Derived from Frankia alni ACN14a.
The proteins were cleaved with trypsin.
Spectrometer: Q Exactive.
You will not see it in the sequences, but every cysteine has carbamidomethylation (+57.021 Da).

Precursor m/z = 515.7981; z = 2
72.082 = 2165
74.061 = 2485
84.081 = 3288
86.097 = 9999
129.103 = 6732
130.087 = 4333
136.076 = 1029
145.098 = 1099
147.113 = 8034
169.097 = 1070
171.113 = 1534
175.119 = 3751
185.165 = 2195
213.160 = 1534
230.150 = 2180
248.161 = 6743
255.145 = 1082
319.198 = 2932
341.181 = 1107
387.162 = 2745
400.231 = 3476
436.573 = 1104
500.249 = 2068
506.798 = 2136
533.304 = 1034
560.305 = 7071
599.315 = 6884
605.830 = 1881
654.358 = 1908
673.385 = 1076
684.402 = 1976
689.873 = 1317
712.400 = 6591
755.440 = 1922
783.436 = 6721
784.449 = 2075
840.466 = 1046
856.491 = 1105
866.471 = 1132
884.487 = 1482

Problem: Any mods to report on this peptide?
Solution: Negative.

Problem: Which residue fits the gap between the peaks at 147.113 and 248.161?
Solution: The gap equals 101.048 and corresponds to threonine (T), which has a residue mass of 101.048.

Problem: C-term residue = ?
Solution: Lysine, symbol K.

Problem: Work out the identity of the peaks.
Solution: 147.113 -> y1+ +K, 248.161 -> y2+ +T, 319.198 -> y3+ +A, 387.162 -> b3+ +RDD, 500.249 -> b4+ +I, 599.315 -> b5+ +V, 712.400 -> b6+ +L, 783.436 -> b7+ +A, 884.487 -> b8+ +T, 129.103 -> y1-H2O+, 130.087 -> y1-NH3+, 230.150 -> y2-H2O+, 866.471 -> b8-H2O+, 684.402 -> a6+, 755.440 -> a7+, 856.491 -> a8+, 506.798 -> p-H2O++, 185.165 -> int. IV-CO, 213.160 -> int. IV, 72.082 -> imm V, 74.061 -> imm T, 84.081 -> imm K-NH3, 86.097 -> imm L/I

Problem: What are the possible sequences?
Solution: RDDIVLATK
How sure: very likely

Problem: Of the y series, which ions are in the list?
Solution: y1, y2 and y3.

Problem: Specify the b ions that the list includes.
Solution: b3, b4, b5, b6, b7 and b8.

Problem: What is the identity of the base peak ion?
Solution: m/z 86.097 is labelled imm L/I, which refers to the immonium ion of leucine or isoleucine.

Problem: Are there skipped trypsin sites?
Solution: The peptide has 1, after R1.